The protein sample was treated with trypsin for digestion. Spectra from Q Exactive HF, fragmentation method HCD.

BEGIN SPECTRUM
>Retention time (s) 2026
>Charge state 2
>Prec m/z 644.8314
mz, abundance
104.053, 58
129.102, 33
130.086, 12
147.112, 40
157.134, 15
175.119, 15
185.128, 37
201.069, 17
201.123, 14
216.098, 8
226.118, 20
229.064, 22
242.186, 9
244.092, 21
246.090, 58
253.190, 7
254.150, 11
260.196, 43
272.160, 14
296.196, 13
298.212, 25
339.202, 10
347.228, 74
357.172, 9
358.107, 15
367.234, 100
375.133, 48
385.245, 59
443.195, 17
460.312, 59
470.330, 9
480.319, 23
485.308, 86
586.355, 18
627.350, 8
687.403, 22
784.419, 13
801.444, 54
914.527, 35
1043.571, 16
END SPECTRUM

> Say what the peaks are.
104.053 (immonium M), 129.102 (y1-H2O), 130.086 (y1-NH3), 147.112 (y1), 216.098 (internal NT), 226.118 (internal PQ), 229.064 (b2-NH3), 242.186 (y2-H2O), 244.092 (internal NE), 246.090 (b2), 260.196 (y2), 339.202 (internal PQI), 358.107 (b3-NH3), 375.133 (b3), 485.308 (y4), 586.355 (y5), 687.403 (y6), 784.419 (y7-NH3), 801.444 (y7), 914.527 (y8), 1043.571 (y9)

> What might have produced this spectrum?
- MNELNTTPQIK (confidence 99%)

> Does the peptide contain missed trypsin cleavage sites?
Missed sites: 0.